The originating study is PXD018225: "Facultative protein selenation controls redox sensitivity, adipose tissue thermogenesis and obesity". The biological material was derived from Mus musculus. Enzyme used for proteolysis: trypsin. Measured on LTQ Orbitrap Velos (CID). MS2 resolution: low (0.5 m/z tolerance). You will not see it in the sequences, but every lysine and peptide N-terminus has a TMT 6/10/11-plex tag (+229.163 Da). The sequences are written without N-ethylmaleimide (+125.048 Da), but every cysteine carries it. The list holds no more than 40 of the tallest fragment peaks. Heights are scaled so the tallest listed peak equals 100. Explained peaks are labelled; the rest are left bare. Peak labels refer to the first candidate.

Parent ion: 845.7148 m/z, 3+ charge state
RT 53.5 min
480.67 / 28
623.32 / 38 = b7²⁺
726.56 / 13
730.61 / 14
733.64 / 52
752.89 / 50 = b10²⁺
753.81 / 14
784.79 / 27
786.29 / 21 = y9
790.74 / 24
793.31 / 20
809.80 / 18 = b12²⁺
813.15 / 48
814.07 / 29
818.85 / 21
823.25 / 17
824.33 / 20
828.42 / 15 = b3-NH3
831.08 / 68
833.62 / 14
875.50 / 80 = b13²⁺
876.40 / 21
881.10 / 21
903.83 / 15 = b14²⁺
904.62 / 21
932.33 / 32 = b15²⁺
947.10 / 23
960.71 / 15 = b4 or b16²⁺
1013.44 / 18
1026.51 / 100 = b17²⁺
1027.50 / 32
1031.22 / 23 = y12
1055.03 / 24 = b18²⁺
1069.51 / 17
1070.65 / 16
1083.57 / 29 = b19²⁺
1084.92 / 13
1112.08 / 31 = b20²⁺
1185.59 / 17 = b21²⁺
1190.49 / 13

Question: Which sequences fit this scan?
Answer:
  EEKDPGMGAMGGMGGGMGGGM[Oxidation]F, 98%

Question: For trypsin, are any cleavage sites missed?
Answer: It contains 1, located after K3.

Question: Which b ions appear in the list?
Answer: b7, b10, b12, b13, b14, b15, b17, b18, b19, b20 and b21.

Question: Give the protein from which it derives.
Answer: 60 kDa heat shock protein, mitochondrial (Hspd1, P63038), residues 552 to 573.

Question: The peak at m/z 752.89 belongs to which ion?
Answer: The ion b10²⁺ accounts for m/z 752.89: the first 10 residues (EEKDPGMGAM), charge 2+.